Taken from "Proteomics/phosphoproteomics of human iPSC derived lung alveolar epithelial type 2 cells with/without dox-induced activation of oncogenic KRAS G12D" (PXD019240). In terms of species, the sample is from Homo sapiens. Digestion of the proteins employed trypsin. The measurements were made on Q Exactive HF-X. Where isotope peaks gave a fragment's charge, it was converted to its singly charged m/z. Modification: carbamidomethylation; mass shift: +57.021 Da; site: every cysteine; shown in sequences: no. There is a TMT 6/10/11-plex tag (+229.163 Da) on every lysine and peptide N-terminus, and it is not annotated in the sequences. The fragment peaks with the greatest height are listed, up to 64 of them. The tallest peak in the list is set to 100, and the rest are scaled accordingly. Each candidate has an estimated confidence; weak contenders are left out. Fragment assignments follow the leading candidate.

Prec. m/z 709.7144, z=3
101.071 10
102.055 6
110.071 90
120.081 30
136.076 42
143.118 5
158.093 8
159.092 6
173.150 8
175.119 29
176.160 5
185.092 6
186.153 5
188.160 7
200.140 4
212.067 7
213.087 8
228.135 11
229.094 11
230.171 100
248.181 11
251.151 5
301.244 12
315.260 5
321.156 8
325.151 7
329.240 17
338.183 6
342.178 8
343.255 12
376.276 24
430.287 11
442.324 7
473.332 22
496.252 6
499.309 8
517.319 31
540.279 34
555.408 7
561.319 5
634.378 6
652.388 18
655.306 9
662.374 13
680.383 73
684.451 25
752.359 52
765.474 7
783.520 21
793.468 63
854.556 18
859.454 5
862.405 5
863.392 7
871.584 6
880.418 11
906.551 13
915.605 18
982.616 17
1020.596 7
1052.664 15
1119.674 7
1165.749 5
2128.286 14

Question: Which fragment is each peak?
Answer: 175.119 [y1], 338.183 [y2], 540.279 [y4], 655.306 [y5], 752.359 [y6], 880.418 [y7], 329.240 [b1], 430.287 [b2], 517.319 [b3], 680.383 [b4], 793.468 [b5], 906.551 [b6], 1020.596 [b7], 158.093 [y1-17], 321.156 [y2-17], 862.405 [y7-18], 863.392 [y7-17], 499.309 [b3-18], 662.374 [b4-18], 301.244 [a1], 652.388 [a4], 765.474 [a5], 185.092 [internal PD-28], 200.140 [internal IN-28], 213.087 [internal PD], 228.135 [internal IN], 229.094 [internal NN], 342.178 [internal INN], 101.071 [imm. Q], 136.076 [imm. Y], 230.171 [intact tag]

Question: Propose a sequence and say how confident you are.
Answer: VTSYIINNLQPDTTYR
Assignment confidence: very strong, 99%
Competing matches: none found

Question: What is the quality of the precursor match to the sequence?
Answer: Expected m/z 709.7143; deviation +0.1 ppm.